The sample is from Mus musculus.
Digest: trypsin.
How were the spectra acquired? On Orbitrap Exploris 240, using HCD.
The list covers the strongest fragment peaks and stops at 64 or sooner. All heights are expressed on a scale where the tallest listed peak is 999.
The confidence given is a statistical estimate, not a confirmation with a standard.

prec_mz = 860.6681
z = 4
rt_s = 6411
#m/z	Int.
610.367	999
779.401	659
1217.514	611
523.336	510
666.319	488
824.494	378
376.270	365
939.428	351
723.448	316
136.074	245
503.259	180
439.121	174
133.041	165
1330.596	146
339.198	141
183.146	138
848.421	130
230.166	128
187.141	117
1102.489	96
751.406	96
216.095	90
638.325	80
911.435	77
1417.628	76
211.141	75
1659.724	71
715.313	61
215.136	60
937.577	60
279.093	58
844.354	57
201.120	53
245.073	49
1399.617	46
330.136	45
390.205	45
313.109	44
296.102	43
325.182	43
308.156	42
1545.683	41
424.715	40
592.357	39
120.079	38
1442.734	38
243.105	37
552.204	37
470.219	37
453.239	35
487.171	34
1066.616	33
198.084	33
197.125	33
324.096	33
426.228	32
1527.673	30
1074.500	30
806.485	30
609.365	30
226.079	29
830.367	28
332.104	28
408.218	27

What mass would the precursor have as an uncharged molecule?
It is 3438.643 Da, since (m/z − 1.00728) × 4 gives that value.

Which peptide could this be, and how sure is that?
(tmt)-GSEYLC(cam)YDLSQNPIQSSSDEITLSFK(tmt) (confidence 99%)

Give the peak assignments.
610.367 y3 | 779.401 b5 | 1217.514 b8 | 523.336 y2 | 666.319 b4 | 824.494 y5 | 376.270 y1 | 939.428 b6 | 723.448 y4 | 136.074 immonium Y | 503.259 b3 | 439.121 internal C(cam)YD | 133.041 immonium C(cam) | 1330.596 b9 | 339.198 internal PIQ | 183.146 internal PI-CO | 230.166 tag ion | 187.141 internal IT-CO | 1102.489 b7 | 751.406 a5 | 216.095 internal SQ | 638.325 a4 | 911.435 a6 | 1417.628 b10 | 211.141 internal PI | 1659.724 b12 | 215.136 internal IT | 937.577 y6 | 279.093 internal YD | 201.120 internal LS | 245.073 internal DE | 1399.617 b10-H2O | 330.136 internal SQN | 296.102 internal C(cam)Y-CO | 325.182 internal NPI | 1545.683 b11 | 592.357 y3-H2O | 120.079 immonium F | 1442.734 y11 | 243.105 internal QN | 552.204 internal LC(cam)YD | 453.239 internal QNPI | 1066.616 y7 | 198.084 internal SQ-H2O | 197.125 internal IT-H2O | 324.096 internal C(cam)Y | 426.228 internal PIQS | 1527.673 b11-H2O | 1074.500 a7 | 806.485 y5-H2O | 332.104 internal SDE

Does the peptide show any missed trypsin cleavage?
No, none.

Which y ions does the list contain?
y1, y2, y3, y4, y5, y6, y7 and y11.